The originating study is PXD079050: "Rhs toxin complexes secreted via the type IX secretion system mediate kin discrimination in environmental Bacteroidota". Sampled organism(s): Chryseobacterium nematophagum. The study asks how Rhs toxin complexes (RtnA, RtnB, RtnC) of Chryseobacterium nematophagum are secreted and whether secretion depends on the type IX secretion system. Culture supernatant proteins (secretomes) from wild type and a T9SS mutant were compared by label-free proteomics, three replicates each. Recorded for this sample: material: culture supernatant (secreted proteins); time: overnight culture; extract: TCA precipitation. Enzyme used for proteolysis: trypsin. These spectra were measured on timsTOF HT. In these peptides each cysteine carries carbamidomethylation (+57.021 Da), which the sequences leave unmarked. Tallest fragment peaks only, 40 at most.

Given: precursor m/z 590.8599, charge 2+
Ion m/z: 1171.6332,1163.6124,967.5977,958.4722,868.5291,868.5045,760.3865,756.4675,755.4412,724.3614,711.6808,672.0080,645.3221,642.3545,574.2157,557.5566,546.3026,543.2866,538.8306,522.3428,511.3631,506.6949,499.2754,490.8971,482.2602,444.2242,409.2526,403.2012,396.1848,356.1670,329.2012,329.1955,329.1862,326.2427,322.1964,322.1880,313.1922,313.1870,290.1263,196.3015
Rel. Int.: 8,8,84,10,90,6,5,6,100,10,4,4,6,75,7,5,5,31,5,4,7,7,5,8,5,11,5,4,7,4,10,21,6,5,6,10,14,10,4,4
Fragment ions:
b3: 313.1870
internal VLL: 326.2427
y3: 329.1955
b4-NH3: 409.2526
y4: 444.2242
y5: 543.2866
y6: 642.3545
y7: 755.4412
y8: 868.5291
y9: 967.5977
Top candidate: NVVLLVVDGPR (99%)
Formula: C53H93N15O15
Theoretical neutral mass: 1179.6976 Da
Share of listed intensity explained: 69%
Bond coverage: 7 of 10
Observed mass: 1179.705 Da